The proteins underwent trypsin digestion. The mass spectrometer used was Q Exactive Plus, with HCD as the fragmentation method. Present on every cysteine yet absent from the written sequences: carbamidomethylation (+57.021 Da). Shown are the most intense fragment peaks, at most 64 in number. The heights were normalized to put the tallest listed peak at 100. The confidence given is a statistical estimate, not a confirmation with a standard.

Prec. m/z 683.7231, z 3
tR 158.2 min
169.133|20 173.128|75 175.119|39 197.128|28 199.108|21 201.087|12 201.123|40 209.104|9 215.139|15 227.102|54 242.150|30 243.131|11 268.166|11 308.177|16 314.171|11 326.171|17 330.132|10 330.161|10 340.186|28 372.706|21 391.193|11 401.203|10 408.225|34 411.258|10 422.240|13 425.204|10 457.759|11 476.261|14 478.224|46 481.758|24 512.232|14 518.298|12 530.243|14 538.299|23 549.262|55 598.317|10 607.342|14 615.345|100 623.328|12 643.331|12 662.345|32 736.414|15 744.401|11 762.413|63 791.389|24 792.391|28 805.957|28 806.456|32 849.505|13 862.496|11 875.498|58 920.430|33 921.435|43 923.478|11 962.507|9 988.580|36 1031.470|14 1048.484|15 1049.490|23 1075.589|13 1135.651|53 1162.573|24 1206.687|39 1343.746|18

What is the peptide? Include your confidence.
VPELPVAHAFLLFPTIER - confident, 99%

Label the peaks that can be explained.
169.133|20[a2] 173.128|75[?] 175.119|39[y1] 197.128|28[b2] 199.108|21[?] 201.087|12[?] 201.123|40[?] 209.104|9[?] 215.139|15[?] 227.102|54[?] 242.150|30[?] 243.131|11[?] 268.166|11[internal PVA] 308.177|16[y5(2+)] 314.171|11[?] 326.171|17[b3] 330.132|10[?] 330.161|10[?] 340.186|28[internal PEL] 372.706|21[y6-H2O(2+)] 391.193|11[?] 401.203|10[?] 408.225|34[?] 411.258|10[?] 422.240|13[b8(2+)] 425.204|10[?] 457.759|11[b9(2+)] 476.261|14[internal PVAHA] 478.224|46[?] 481.758|24[?] 512.232|14[?] 518.298|12[y4] 530.243|14[?] 538.299|23[?] 549.262|55[?] 598.317|10[y5-NH3] 607.342|14[internal PELPVA] 615.345|100[y5] 623.328|12[internal PVAHAF] 643.331|12[?] 662.345|32[?] 736.414|15[?] 744.401|11[y6-H2O] 762.413|63[y6] 791.389|24[?] 792.391|28[?] 805.957|28[y14(2+)] 806.456|32[y14(2+) M+1] 849.505|13[?] 862.496|11[y15(2+)] 875.498|58[y7] 920.430|33[?] 921.435|43[?] 923.478|11[?] 962.507|9[?] 988.580|36[y8] 1031.470|14[?] 1048.484|15[?] 1049.490|23[?] 1075.589|13[?] 1135.651|53[y9] 1162.573|24[?] 1206.687|39[y10] 1343.746|18[y11]
Probable co-eluting peptide: SLEAEILQLQEELASSER (3+, m/z 682.35): 201.123 (b2), 391.193 (y3), 401.203 (b4), 478.224 (y4), 530.243 (b5), 549.262 (y5), 643.331 (b6), 662.345 (y6), 791.389 (y7), 920.430 (y8), 1048.484 (y9)